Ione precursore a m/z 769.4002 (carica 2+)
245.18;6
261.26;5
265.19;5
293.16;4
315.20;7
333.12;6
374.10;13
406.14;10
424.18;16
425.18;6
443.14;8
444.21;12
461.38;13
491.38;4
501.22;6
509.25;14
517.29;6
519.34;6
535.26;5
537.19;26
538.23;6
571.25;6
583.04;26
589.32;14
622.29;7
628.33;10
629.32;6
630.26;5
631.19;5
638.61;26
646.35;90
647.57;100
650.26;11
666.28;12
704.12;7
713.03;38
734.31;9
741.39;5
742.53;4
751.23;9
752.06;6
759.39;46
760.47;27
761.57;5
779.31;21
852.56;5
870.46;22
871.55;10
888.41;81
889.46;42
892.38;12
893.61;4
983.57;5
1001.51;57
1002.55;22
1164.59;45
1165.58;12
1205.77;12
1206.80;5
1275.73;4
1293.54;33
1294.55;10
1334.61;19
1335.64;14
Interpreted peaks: y3 +EGK 333.12; y4 +Q 461.38; y5 +K 589.32; y6 +G 646.35; y7 +I 759.39; y8 +E 888.41; y9 +I 1001.51; y9(2+) 501.22; y10 +Y 1164.59; y10(2+) 583.04; y11 +E 1293.54; y11(2+) 647.57; y12(2+) +M 713.03; b2 +IM 245.18; b3 +E 374.10; b4 +Y 537.19; b5 +I 650.26; b6 +E 779.31; b7 +I 892.38; b11 1334.61; y4-H2O 443.14; y4-NH3 444.21; y5-H2O 571.25; y6-H2O 628.33; y7-H2O 741.39; y8-H2O 870.46; y9-H2O 983.57; y11-H2O 1275.73; a4 509.25; a5 622.29; b4 iso1 538.23; y8-H2O iso1 871.55; y8 iso1 889.46; y9 iso1 1002.55; y10 iso1 1165.58; y11 iso1 1294.55; b11 iso1 1335.64
Candidates: {"IMEYIEIGKQEGK": "near certain"}
PTMs: none
Calculated monoisotopic mass: 1536.7858 Da
Share of listed intensity explained: 80%
Bonds covered: 11 of 12
Species: Thermaerobacillus caldiproteolyticus
Precursor neutral mass: 1536.786 Da
Stretches of unproven order: G12-K13

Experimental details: In terms of species, the sample is from Thermaerobacillus caldiproteolyticus. Sample conditions: strain: 1A02591; material: culture supernatant (secretome); medium: casein medium (0.3% casein, 0.2% yeast extract, artificial seawater, pH 7.5); time: 12 h growth at 55°C; extract: TCA/acetone precipitated proteins, trypsin digest; genome: JAEILW000000000. Cleavage enzyme: trypsin. Setup: LTQ Orbitrap Elite, CID. Fragment tolerance: 0.5 m/z.